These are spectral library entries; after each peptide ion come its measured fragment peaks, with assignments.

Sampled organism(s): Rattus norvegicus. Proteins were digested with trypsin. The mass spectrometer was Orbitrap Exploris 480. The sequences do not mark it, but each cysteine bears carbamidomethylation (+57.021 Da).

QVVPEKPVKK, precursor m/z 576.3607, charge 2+
129.07, 3
129.10, 83 <y1-H2O>
136.08, 3
147.11, 22 <y1>
155.12, 4
169.13, 3 <int. VP-CO>
175.12, 14
197.13, 5 <int. VP>
199.11, 4 <int. PE-CO>
200.14, 55 <a2>
204.13, 3
226.32, 7
226.34, 3
227.10, 9 <int. PE>
228.13, 49 <b2>
228.17, 5 <int. VK>
234.14, 6
240.13, 4 <int. EK-H2O>
243.13, 6
244.14, 4
244.17, 5
258.14, 3 <int. EK>
262.14, 4
275.21, 9 <y2>
282.18, 3
309.19, 22 <b3-H2O>
325.22, 15 <int. KPV>
327.20, 13 <b3>
332.19, 3 <b6-H2O(2+)>
333.21, 3
334.22, 3
340.21, 3
355.20, 14 <int. PEK>
358.21, 3
404.26, 4 <y7-H2O(2+)>
413.26, 34 <y7(2+)>
454.26, 3 <int. VPEK>
461.29, 3
462.80, 5 <y8(2+)>
471.33, 35 <y4>
494.30, 4 <b9-H2O(2+)>
547.77, 5
551.32, 12 <int. PEKPV>
558.85, 2
559.24, 3
567.36, 19 <precursor-H2O(2+)>
567.85, 21 <precursor-NH3(2+)>
568.29, 5
568.78, 11
599.42, 14 <y5>
650.39, 3
679.41, 14 <int. PEKPVK>
693.32, 3
697.42, 6
728.47, 6 <y6>
741.37, 3
764.35, 3
778.48, 3
825.52, 100 <y7>
859.50, 3 <b8-H2O>
895.39, 3
924.59, 32 <y8>
997.49, 5
1023.65, 2 <y9>
Certainty: very high, 99%

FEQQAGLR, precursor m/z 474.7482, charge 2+
120.08, 16 <imm. F>
129.10, 12
136.08, 4
147.11, 5
149.10, 1
159.08, 1
163.95, 1
171.11, 1
175.12, 12 <y1>
179.05, 1
187.11, 1
193.10, 1
195.09, 3
199.18, 4
201.12, 1
201.96, 1
204.13, 1
205.92, 2
205.96, 13
210.03, 1
215.14, 1
217.96, 5
220.93, 4
226.32, 3
226.34, 3
227.18, 2
228.13, 2
231.97, 3
235.97, 3
240.10, 2
248.16, 4
249.12, 5 <a2>
250.94, 1
252.90, 1
260.20, 1
262.94, 10
263.94, 24
265.96, 100
271.18, 3 <y2-NH3>
277.12, 2 <b2>
288.20, 2 <y2>
295.92, 11
296.92, 16
297.93, 12
308.09, 1
327.69, 2
338.93, 2
343.16, 1
345.22, 2 <y3>
416.26, 4 <y4>
442.28, 1
485.31, 1
486.31, 1
544.32, 3 <y5>
574.33, 1
591.27, 1
592.28, 2
672.38, 7 <y6>
720.31, 2
721.32, 5
728.41, 1
801.42, 3 <y7>
834.40, 1
834.49, 2
Certainty: very high, 99%